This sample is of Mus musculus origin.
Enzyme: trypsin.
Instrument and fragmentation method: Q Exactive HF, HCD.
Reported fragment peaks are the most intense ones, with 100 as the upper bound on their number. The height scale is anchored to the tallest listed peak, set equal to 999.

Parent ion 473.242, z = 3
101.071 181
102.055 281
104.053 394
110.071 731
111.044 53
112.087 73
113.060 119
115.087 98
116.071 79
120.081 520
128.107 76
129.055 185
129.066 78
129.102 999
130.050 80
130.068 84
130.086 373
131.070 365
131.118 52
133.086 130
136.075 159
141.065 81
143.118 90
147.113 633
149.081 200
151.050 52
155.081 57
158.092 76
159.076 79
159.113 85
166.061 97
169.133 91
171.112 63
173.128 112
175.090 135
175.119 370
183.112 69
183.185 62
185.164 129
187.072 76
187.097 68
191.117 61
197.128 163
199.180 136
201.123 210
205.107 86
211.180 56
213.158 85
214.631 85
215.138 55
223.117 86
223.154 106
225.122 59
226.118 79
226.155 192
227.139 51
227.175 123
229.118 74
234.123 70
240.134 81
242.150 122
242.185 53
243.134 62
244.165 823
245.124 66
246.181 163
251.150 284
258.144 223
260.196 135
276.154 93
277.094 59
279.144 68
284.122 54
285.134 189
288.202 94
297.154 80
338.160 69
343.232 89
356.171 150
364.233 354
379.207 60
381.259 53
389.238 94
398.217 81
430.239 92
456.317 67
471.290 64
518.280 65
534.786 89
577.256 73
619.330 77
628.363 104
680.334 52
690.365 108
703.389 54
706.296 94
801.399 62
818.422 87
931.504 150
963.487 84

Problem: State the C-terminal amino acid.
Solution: Lysine, i.e. K.

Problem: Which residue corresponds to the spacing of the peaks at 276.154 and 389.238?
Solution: The step is 113.084; leucine or isoleucine (L/I) has residue mass 113.084 and matches it.

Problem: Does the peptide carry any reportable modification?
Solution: Modifications to report: none.

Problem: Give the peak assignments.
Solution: 147.113 is y_1; 276.154 is y_2; 389.238 is y_3; 518.280 is y_4; 619.330 is y_5; 690.365 is y_6; 818.422 is y_7; 931.504 is y_8; 534.786 is y_9 2+; 129.102 is y_1-H2O; 130.086 is y_1-NH3; 258.144 is y_2-H2O; 130.068 is y_2-NH3 2+; 801.399 is y_7-NH3; 175.090 is a_2; 356.171 is int(AFH); 379.207 is int(HLQ); 398.217 is int(FHL); 101.071 is imm. Q; 102.055 is imm. E; 104.053 is imm. M; 110.071 is imm. H; 120.081 is imm. F

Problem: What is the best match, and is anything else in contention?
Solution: MAFHLQATEIEK
Estimated probability: 0.99

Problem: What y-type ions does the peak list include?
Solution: y1, y2, y3, y4, y5, y6, y7, y8 and y9.